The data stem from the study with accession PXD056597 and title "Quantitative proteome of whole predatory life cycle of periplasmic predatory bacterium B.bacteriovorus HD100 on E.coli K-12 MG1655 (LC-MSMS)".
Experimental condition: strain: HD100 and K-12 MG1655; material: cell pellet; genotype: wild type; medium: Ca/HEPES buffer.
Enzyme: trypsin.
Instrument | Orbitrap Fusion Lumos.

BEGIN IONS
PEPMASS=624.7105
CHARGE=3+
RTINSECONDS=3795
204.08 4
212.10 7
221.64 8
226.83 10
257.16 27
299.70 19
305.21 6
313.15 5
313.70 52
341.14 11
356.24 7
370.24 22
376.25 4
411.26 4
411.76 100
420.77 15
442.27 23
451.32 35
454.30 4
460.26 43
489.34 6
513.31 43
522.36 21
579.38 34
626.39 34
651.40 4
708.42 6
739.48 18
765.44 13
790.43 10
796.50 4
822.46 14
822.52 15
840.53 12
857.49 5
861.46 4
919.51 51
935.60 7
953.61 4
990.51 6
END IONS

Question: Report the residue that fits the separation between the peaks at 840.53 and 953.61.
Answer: The match is leucine or isoleucine (L/I): gap 113.08, residue mass 113.08.

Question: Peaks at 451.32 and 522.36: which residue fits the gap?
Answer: The spacing comes out at 71.04. That corresponds to alanine (A), residue mass 71.04.

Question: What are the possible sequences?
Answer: (+304.21)-HALLTLPGGEGAK(+304.21)
Assignment confidence: 99%
Alternative assignments: none found

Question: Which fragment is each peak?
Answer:
451.32 y1
522.36 y2
579.38 y3
708.42 y4
765.44 y5
822.46 y6
919.51 y7
460.26 y7²⁺
442.27 b1
221.64 b1²⁺
513.31 b2
257.16 b2²⁺
626.39 b3
313.70 b3²⁺
739.48 b4
370.24 b4²⁺
840.53 b5
420.77 b5²⁺
953.61 b6
822.52 b5-H2O
411.76 b5-H2O²⁺
935.60 b6-H2O
212.10 int. PGG
341.14 int. PGGE
305.21 whole tag